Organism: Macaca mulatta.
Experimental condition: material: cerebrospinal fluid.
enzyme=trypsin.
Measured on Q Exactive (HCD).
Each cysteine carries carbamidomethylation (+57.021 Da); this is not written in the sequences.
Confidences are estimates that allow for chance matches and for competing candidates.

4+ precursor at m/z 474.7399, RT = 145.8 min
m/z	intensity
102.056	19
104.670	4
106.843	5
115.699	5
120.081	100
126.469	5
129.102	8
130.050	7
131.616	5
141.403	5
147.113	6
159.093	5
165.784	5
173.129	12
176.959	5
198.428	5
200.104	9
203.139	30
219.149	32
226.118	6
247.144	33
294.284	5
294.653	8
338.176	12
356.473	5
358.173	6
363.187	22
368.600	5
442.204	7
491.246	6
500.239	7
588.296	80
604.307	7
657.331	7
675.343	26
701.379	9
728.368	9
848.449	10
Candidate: AQGFTEDSIVFLPQTDK
Confidence in the match: high
PTMs: none; Chemical formula: C85H130N20O29; Calculated mass: 1894.9313 Da; Error: -0.4 ppm; Share of listed intensity explained: 64%; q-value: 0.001; Neutral mass: 1894.930 Da; Residues whose order the peaks leave open: A1-Q2, G3-V10, T15-D16
What each peak is:
102.056	19	imm(E)
104.670	4	?
106.843	5	?
115.699	5	?
120.081	100	imm(F)
126.469	5	?
129.102	8	y1-H2O
130.050	7	?
131.616	5	?
141.403	5	?
147.113	6	y1
159.093	5	?
165.784	5	?
173.129	12	?
176.959	5	?
198.428	5	?
200.104	9	b2
203.139	30	?
219.149	32	VF-CO internal
226.118	6	PQ internal
247.144	33	VF internal
294.284	5	?
294.653	8	y5++
338.176	12	?
356.473	5	?
358.173	6	?
363.187	22	y3
368.600	5	?
442.204	7	?
491.246	6	y4
500.239	7	?
588.296	80	y5
604.307	7	?
657.331	7	?
675.343	26	?
701.379	9	y6
728.368	9	?
848.449	10	y7